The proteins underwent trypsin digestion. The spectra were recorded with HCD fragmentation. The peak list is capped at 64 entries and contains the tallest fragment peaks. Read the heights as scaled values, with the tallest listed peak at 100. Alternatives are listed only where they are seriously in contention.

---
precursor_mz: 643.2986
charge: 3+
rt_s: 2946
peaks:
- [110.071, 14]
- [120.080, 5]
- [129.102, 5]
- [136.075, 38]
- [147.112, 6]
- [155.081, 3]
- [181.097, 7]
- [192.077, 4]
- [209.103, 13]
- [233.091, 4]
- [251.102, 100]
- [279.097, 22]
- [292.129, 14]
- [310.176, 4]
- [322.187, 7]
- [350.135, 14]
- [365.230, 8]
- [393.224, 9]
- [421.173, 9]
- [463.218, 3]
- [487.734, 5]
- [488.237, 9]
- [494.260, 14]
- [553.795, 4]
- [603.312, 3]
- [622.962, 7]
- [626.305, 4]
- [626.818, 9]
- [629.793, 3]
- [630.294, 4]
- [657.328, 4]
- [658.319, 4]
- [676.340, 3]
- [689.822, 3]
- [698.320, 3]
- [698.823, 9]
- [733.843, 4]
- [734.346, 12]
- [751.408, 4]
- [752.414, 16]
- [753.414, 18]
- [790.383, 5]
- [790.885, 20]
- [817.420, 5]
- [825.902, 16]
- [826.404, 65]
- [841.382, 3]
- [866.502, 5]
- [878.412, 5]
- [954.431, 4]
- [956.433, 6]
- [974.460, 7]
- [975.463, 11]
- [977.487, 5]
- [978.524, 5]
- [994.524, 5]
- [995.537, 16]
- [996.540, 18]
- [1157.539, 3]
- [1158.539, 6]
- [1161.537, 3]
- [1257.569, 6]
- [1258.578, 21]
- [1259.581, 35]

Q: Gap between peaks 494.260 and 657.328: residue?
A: The spacing comes out at 163.068. That corresponds to tyrosine (Y), residue mass 163.063.

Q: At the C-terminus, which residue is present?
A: K (lysine).

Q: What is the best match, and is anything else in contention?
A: DYAIAHPGEPGYYPSYK
Probability correct: 0.99
Close rivals: none

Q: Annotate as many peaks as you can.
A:
147.112 y1
310.176 y2
494.260 y4
657.328 y5
974.460 y8
487.734 y8(2+)
1257.569 y11
279.097 b2
350.135 b3
463.218 b4
954.431 b9
129.102 y1-H2O
251.102 a2
322.187 int IAH
393.224 int AIAH
110.071 Imm-H
136.075 Imm-Y

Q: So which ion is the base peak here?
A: m/z 251.102 is assigned as a2, that is, the first 2 residues (DY), charge 1+, minus CO.

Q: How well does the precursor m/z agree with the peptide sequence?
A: The m/z should be 643.3002 in theory, so the error is -2.5 ppm.